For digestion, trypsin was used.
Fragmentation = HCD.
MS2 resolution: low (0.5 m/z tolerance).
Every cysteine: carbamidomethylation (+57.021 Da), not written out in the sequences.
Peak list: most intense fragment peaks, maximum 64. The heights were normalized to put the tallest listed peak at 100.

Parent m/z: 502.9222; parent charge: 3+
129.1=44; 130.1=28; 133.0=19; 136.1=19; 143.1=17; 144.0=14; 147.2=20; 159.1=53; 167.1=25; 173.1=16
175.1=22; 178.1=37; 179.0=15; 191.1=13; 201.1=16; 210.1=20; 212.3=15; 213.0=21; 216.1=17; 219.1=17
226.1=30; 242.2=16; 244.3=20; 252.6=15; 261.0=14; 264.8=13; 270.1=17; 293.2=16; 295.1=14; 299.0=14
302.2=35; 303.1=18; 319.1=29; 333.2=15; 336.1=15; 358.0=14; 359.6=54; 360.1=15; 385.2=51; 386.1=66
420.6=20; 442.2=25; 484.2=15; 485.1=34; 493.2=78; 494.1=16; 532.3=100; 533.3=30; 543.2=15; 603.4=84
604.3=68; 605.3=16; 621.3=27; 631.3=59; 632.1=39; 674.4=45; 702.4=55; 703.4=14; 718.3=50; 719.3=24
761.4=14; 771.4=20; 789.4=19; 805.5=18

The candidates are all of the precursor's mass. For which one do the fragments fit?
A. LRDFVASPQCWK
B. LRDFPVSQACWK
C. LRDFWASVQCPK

LRDFVASPQCWK, choice A. The counts of b and y ions that match are 15 for A, 8 for B and 11 for C.

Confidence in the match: 99%
Identified fragments: [(129.1, "y1-H2O"), (147.2, "y1"), (159.1, "imm W"), (167.1, "y2++"), (242.2, "a2"), (270.1, "b2"), (333.2, "y2"), (359.6, "y5++"), (385.2, "b3"), (493.2, "y3"), (494.1, "y3 M+1"), (532.3, "b4"), (533.3, "b4 M+1"), (621.3, "y4"), (631.3, "b5"), (702.4, "b6"), (703.4, "b6 M+1"), (718.3, "y5"), (719.3, "y5 M+1"), (771.4, "b7-H2O"), (789.4, "b7")]